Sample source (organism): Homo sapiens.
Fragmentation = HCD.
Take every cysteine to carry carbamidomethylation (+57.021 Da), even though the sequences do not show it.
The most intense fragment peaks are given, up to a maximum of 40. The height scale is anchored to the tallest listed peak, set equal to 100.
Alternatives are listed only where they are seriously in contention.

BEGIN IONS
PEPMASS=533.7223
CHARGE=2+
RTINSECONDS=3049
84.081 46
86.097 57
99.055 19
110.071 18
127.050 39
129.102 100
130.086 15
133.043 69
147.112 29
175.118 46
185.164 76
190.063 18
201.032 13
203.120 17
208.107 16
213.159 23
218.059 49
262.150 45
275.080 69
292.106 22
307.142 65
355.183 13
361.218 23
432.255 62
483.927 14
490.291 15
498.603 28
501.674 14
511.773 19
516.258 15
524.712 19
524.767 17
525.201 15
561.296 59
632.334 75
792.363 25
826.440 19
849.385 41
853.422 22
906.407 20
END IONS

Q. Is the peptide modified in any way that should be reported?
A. No.

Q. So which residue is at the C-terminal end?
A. R = arginine.

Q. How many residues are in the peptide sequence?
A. Length: 10 residues.

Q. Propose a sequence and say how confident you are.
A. CGGCAEAVSR
Match confidence: 99%

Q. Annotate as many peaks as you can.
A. a1 = 133.043; y1 = 175.118; a2 = 190.063; b2 = 218.059; y2 = 262.150; b3 = 275.080; y3 = 361.218; y4 = 432.255; precursor-H2O++ = 524.712; y5 = 561.296; y6 = 632.334; y7 = 792.363; y8 = 849.385; y9 = 906.407